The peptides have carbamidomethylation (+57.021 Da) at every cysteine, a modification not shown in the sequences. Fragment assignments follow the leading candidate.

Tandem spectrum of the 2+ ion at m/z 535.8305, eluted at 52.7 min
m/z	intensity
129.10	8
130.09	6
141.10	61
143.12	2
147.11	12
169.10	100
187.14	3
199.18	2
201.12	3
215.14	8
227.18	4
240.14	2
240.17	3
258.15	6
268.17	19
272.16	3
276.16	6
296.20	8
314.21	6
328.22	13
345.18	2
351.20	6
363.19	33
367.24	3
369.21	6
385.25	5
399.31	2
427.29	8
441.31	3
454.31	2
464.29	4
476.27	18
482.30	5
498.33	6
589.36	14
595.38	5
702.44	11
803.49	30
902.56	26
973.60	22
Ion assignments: y1 147.11 | y2 276.16 | y3 363.19 | y4 476.27 | y5 589.36 | y6 702.44 | y7 803.49 | y8 902.56 | y9 973.60 | b2 169.10 | b3 268.17 | b4 369.21 | b5 482.30 | b6 595.38 | y1-H2O 129.10 | y1-NH3 130.09 | y2-H2O 258.15 | y3-H2O 345.18 | b4-H2O 351.20 | b5-H2O 464.29 | a2 141.10 | a3 240.17 | a5 454.31 | TL-CO internal 187.14 | LL-CO internal 199.18 | VT internal 201.12 | TL internal 215.14 | LL internal 227.18 | AVT internal 272.16 | VTL-H2O internal 296.20 | VTL internal 314.21 | TLL internal 328.22 | AVTL internal 385.25 | VTLL internal 427.29 | TLLI internal 441.31
Peptide: PAVTLLISEK - almost certain
Modified residues: none | Elemental formula: C49H87N11O15 | Intensity explained: 97% | Taxon: Homo sapiens | Order taken from the database: none

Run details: In terms of species, the sample is from Homo sapiens. The digest was prepared with trypsin. Peptides were fragmented with HCD and the spectra were recorded on Q Exactive.